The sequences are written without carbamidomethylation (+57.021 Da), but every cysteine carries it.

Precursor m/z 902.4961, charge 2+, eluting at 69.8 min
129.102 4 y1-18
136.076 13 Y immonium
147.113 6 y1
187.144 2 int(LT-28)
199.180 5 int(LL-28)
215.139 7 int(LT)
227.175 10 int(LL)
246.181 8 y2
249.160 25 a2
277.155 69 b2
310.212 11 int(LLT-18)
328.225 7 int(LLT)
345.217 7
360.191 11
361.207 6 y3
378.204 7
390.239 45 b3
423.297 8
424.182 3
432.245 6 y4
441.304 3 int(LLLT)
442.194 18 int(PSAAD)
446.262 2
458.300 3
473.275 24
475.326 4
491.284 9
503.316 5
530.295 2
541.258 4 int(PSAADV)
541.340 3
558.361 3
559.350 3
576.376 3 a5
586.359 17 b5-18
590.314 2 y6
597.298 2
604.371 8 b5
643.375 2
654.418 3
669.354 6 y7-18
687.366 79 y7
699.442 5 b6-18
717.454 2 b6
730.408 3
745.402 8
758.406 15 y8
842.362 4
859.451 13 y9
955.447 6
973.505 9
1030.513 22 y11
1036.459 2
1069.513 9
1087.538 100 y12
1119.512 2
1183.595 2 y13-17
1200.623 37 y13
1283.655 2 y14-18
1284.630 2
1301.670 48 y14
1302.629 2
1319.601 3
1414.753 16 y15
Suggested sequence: YLLLTLGGNTAPSAADVK - secure
PTMs: none
Mass error: -0.1 ppm
Bonds covered: 14 of 17
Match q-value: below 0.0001
Species: Sordaria macrospora
Neutral mass: 1802.978 Da

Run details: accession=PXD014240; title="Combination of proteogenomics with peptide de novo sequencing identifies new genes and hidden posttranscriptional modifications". Taxonomy: Sordaria macrospora. Protease: trypsin.